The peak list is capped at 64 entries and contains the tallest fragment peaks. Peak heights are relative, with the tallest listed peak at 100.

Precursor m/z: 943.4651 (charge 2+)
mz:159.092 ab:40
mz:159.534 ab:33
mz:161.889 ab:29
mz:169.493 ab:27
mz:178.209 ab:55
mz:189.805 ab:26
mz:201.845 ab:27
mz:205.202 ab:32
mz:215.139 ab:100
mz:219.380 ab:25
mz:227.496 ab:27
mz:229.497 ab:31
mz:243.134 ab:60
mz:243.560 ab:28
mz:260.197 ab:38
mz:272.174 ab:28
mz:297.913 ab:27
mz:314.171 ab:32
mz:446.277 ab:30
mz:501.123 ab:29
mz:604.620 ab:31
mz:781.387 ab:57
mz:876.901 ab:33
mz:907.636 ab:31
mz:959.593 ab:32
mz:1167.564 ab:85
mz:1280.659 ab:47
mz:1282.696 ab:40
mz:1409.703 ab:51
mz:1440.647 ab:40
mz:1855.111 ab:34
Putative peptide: ELAYELEEKGYDWIK, 0.99
Error: +0.6 ppm; Matched intensity: 48%; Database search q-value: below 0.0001; From protein: FeS assembly ATPase SufC (Fjoh_1182, A5FKQ6); Residues whose order the peaks leave open: E1-L2, E7-K9, G10-D12, I14-K15
Ions assigned: 215.139 [a2]; 1167.564 [y9]; 243.134 [b2]; 781.387 [y6]; 1409.703 [y11]; 1280.659 [y10]; 1440.647 [b12]; 159.092 [Imm-W]; 260.197 [y2]; 314.171 [b3]; 446.277 [y3]

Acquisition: The sample was obtained from Flavobacterium johnsoniae UW101. Recorded for this sample: strain: UW101; extract: SDS-PAGE gel bands, trypsin digest. Enzymatic digestion was performed using trypsin. Spectrometer: Orbitrap Fusion Lumos.